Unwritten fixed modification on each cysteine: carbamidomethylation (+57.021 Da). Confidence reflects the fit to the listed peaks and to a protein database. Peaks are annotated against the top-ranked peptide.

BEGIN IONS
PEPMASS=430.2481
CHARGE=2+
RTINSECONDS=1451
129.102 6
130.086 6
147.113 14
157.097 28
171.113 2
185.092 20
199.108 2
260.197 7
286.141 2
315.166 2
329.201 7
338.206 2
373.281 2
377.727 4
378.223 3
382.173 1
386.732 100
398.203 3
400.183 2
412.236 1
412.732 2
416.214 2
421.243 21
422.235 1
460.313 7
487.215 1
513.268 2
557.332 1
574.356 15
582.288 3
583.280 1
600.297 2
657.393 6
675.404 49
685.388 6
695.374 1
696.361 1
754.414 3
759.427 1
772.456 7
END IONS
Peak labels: 129.102 is y(1)-H2O+ | 130.086 is y(1)-NH3+ | 147.113 is y(1)+ | 157.097 is a(2)+ | 171.113 is internal PT-CO | 185.092 is b(2)+ | 199.108 is internal PT | 260.197 is y(2)+ | 286.141 is b(3)+ | 315.166 is internal NSL | 329.201 is y(6)-H2O++ | 338.206 is y(6)++ | 373.281 is y(3)+ | 377.727 is y(7)-H2O++ | 378.223 is y(7)-NH3++ | 382.173 is b(4)-H2O+ | 386.732 is y(7)++ | 400.183 is b(4)+ | 416.214 is internal TNSL | 421.243 is prec-H2O++ | 460.313 is y(4)+ | 487.215 is b(5)+ | 513.268 is internal PTNSL | 557.332 is y(5)-NH3+ | 574.356 is y(5)+ | 582.288 is b(6)-H2O+ | 600.297 is b(6)+ | 657.393 is y(6)-H2O+ | 675.404 is y(6)+ | 695.374 is b(7)-H2O+ | 696.361 is b(7)-NH3+ | 772.456 is y(7)+
Possible peptides:
  SPTNSLLK (confidence 0.99)
Elemental formula: C37H66N10O13
Theoretical neutral mass: 858.4811 Da
Explained intensity: 95%
Order not fixed by the main ion series: none

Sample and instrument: The sample: run type: standard. Fragmentation was carried out by HCD. Material: synthetic peptides.